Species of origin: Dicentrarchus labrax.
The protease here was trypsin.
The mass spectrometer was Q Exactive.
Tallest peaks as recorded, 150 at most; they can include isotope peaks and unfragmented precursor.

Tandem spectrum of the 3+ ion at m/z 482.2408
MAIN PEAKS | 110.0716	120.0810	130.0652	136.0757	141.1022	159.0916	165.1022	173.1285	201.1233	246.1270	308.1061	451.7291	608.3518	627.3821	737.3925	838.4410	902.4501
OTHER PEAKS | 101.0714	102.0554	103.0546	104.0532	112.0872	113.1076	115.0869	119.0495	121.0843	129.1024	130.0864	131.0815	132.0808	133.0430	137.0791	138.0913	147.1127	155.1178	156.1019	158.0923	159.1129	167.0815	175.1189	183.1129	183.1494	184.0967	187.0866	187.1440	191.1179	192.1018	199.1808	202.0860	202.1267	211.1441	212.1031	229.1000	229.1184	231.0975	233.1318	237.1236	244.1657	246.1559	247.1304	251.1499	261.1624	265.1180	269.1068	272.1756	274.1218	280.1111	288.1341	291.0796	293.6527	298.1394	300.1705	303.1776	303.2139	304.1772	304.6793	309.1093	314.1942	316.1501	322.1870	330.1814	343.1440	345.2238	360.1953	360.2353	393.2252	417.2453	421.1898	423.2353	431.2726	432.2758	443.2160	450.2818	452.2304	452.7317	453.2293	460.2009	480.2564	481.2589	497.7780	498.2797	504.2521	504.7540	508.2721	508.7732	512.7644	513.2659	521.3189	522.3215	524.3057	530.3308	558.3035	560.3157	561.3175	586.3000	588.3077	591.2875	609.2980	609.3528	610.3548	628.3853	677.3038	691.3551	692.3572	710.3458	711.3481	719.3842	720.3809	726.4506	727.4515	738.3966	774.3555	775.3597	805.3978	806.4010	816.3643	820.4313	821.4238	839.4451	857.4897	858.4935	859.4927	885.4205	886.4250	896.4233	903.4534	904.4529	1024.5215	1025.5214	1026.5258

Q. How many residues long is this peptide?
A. Length: 11 residues.

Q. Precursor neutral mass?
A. 1443.701 Da, calculated as (m/z − 1.00728) × 3.

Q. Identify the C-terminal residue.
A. Lysine, written K.

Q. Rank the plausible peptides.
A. FC(cam)IWTESAFRK - 0.99

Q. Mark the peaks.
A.
  147.1127 y1
  303.2139 y2
  450.2818 y3
  521.3189 y4
  261.1624 y4++
  608.3518 y5
  304.6793 y5++
  737.3925 y6
  838.4410 y7
  1024.5215 y8
  512.7644 y8++
  308.1061 b2
  421.1898 b3
  129.1024 y1-H2O
  130.0864 y1-NH3
  719.3842 y6-H2O
  360.1953 y6-H2O++
  820.4313 y7-H2O
  504.2521 y8-NH3++
  280.1111 a2
  460.2009 internal C(cam)IW
  102.0554 immonium E
  112.0872 immonium R-NH3
  120.0810 immonium F
  133.0430 immonium C(cam)
  159.0916 immonium W
  121.0843 immonium F 13C
  309.1093 b2 13C
  504.7540 y8-NH3++ 13C
  513.2659 y8++ 13C
  522.3215 y4 13C
  609.3528 y5 13C
  610.3548 y5 13C2
  720.3809 y6-H2O 13C
  738.3966 y6 13C
  839.4451 y7 13C
  1025.5214 y8 13C
  1026.5258 y8 13C2

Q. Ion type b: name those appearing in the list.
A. b2 and b3.

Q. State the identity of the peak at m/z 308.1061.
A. The peak at m/z 308.1061 is the ion b2, which here means the first 2 residues (FC), charge 1+.

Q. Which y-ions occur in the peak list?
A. y1, y2, y3, y4, y5, y6, y7 and y8.

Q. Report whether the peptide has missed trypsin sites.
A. Yes: after R10 (1 in all).